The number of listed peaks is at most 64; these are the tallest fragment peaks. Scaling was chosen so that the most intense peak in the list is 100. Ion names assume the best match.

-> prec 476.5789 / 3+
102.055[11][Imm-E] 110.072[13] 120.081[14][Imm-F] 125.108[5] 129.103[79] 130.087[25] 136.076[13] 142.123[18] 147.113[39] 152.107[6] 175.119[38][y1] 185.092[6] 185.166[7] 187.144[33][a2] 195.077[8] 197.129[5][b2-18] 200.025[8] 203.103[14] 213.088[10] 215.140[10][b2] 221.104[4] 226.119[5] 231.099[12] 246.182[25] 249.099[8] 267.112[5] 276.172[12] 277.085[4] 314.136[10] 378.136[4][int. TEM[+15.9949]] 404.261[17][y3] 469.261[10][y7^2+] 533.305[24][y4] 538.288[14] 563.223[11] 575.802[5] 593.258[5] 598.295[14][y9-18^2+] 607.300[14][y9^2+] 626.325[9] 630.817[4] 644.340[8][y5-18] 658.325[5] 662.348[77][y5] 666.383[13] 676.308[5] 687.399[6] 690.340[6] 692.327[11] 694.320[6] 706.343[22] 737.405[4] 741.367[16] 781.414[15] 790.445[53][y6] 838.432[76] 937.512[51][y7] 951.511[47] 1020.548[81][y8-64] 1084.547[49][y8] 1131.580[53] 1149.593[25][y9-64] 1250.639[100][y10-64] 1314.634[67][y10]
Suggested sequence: LTEM[+15.9949]FKEETKR (prob. 99%)
Matched intensity: 51%; Backbone bonds with an ion: 9 of 10; Precursor neutral mass: 1426.715 Da; Order not shown by the fragments: T9-K10
Probable second peptide in the scan: LGDKYEVK [z=2] - 147.113 -> y1, 246.182 -> y2, 538.288 -> y4, 666.383 -> y5, 706.343 -> b6, 781.414 -> y6, 838.432 -> y7

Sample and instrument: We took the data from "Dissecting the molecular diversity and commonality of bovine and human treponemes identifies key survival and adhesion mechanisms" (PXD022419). Sample conditions: organism: Treponema phagedenis; material: cell pellet. Digest: trypsin. Source instrument: Q Exactive.